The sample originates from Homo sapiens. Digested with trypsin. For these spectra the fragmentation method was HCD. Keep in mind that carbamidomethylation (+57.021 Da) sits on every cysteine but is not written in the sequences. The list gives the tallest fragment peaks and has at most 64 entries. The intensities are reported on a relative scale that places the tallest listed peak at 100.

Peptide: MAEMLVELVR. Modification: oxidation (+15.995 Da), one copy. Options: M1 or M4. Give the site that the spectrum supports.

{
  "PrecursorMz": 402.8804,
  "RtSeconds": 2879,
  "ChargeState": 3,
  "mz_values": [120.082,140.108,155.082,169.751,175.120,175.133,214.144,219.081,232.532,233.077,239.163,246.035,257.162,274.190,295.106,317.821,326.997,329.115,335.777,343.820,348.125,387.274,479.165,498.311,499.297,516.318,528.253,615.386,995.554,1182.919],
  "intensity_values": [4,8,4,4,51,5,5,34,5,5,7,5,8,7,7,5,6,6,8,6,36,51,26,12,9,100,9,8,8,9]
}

The ions b2 at 219.081 and b3 at 348.125 fit M1 and not M4. The site turns out to be M1: M(ox)AEMLVELVR.

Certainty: 99%
Peak assignments: 516.32 (y4), 175.12 (y1), 387.27 (y3), 348.13 (b3), 219.08 (b2), 479.17 (b4), 498.31 (y4-H2O), 528.25 (b5-CH4SO), 257.16 (y2-NH3), 615.39 (y5), 274.19 (y2), 155.08 (b2-CH4SO)